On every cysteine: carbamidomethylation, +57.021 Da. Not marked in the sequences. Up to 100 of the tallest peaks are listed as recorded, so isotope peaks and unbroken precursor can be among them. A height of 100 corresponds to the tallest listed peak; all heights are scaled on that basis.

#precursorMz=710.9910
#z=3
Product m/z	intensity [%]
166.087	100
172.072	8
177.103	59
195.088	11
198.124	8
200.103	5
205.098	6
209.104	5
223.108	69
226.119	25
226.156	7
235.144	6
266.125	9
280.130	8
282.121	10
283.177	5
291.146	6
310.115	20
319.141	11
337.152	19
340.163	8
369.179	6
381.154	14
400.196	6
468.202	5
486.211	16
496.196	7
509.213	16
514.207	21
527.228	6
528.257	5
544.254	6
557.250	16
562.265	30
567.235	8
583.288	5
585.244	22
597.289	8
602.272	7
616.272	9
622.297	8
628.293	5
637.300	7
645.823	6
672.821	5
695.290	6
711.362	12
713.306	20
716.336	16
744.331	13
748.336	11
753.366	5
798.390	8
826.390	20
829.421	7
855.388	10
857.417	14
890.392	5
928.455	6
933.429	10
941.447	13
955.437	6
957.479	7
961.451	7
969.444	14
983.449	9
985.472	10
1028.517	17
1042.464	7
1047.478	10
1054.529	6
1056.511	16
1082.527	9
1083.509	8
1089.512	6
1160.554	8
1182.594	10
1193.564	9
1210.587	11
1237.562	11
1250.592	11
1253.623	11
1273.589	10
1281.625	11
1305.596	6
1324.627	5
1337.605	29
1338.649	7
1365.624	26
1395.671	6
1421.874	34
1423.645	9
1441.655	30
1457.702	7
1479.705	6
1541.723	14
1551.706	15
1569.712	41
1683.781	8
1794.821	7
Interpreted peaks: y1 +F (166.087) | y2 +G (223.108) | y3 +G (280.130) | y4 +G (337.152) | y6 +PQ (562.265) | y9 +RDQ (961.451) | y10 +Q (1089.512) | y12 +SE (1305.596) | b2 +GF (205.098) | b5 +DGH (514.207) | b6 +A (585.244) | b7 +Q (713.306) | b8 +I (826.390) | b10 +SE (1042.464) | b13 +QRD (1441.655) | b14 +Q (1569.712) | b16 +PQ (1794.821) | b19++ +GGG (983.449) | y4-H2O (319.141) | y18-NH3++ (955.437) | b5-H2O (496.196) | b6-H2O (567.235) | b7-H2O (695.290) | b13-H2O (1423.645) | b14-H2O (1551.706) | a2 (177.103) | a5 (486.211) | a6 (557.250) | a8 (798.390) | a14 (1541.723) | int GGG (172.072) | int GH (195.088) | int QP-CO (198.124) | int AQ (200.103) | int HA (209.104) | int QP (226.119) | int GHA (266.125) | int DGH (310.115) | int PQGG (340.163) | int DGHA (381.154) | int QRD (400.196) | int QRDQ (528.257)
Call: GFDGHAQISEQRDQPQGGGF, very high
Mods: none
Molecular formula: C90H131N29O32
Mass error: -0.2 ppm
Intensity explained: 56%
Bonds covered: 13 of 19
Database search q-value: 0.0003
Protein match: Ras GTPase-activating protein-binding protein gtbp-1 (gtbp-1, Q21351)
Protein's organism: Caenorhabditis elegans
Order not fixed by the main ion series: G1-F2, D3-H5, S9-E10, R12-D13, P15-Q16

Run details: Sample origin: Caenorhabditis elegans. Recorded for this sample: strain: syp-4::ha(ie29); gfp::cosa-1(meIs8); genotype: HA-tagged SYP-4, GFP-tagged COSA-1; material: meiotic nuclei from germline; time: young adult (48 hours after L1); medium: peptone-enriched nematode growth medium with E. coli OP50; treatment: bait: anti-HA antibody (SYP-4::HA); extract: anti-HA immunoprecipitation, in-gel digestion. Enzymatic digestion was performed using chymotrypsin.